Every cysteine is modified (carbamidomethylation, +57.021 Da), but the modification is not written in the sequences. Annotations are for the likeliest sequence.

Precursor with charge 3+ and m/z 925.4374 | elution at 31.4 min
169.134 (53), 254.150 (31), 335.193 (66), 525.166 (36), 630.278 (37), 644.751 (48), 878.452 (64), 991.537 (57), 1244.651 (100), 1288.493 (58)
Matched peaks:
| m/z | ion |
|---|---|
| 335.193 | y3 +STK |
| 878.452 | y8 |
| 991.537 | y9 +I |
| 1244.651 | y12 +GPV |
| 630.278 | b5 |
| 1288.493 | b11 |
| 644.751 | b11^2 |
| 254.150 | GPV internal |
Candidate peptides:
1. TRNEENEQDGDLEGPVIDESVLSTK [90%]
Molecular formula: C113H184N32O49
Theoretical neutral mass: 2773.2890 Da
Protein match: Terminal uridylyltransferase 7 (TUT7, Q5VYS8)
Location: 188-212
Neutral mass: 2773.290 Da
Order not fixed by the main ion series: T1-E5, N6-D11, L12-E13, G14-V16, D18-L22, S23-K25

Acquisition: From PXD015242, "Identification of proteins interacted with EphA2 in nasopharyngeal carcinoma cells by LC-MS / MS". Species: Homo sapiens. Recorded for this sample: strain: 5-8F nasopharyngeal carcinoma cell line; material: cell lysate; health: nasopharyngeal carcinoma; extract: anti-EphA2 co-immunoprecipitate, SDS-PAGE in-gel tryptic digest. The digesting enzyme was trypsin. Setup: Q Exactive, HCD.